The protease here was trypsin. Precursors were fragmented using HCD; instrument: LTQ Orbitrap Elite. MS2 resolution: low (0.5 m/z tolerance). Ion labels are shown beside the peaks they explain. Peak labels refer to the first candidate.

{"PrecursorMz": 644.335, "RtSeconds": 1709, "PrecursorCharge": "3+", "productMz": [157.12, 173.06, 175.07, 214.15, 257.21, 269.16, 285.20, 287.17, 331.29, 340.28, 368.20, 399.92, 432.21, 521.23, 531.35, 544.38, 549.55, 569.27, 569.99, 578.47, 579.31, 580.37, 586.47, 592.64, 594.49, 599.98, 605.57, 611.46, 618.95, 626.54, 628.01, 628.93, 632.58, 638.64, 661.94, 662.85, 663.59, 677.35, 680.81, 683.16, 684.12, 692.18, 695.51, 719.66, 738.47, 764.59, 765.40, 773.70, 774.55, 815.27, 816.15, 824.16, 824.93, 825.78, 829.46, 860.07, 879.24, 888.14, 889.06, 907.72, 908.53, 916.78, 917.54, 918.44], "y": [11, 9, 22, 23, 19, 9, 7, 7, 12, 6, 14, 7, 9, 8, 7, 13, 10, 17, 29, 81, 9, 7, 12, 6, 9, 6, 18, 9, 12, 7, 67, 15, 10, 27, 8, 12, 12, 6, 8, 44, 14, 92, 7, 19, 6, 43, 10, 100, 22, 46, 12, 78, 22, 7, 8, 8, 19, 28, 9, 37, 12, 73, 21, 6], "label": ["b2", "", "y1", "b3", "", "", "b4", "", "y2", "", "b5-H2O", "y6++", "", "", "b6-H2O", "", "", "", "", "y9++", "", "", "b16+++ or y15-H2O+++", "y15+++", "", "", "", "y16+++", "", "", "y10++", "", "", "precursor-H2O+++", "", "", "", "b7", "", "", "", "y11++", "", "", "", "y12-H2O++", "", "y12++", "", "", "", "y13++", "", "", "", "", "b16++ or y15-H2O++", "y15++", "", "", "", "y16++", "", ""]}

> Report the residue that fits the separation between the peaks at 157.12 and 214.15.
Between the peaks lies a gap of 57.03, matching glycine (G), for which the residue mass is 57.02.

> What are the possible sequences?
VGGATYQVPMEVRPDRR
Chance of being right: 0.99

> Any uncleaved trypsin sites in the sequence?
1 missed, following R16.

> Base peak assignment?
m/z 773.70 represents y12++, namely the last 12 residues (YQVPMEVRPDRR), charge 2+.

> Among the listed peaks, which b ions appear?
b2, b3, b4 and b7.

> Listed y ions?
y1, y2, y6, y9, y10, y11, y12, y13, y15 and y16.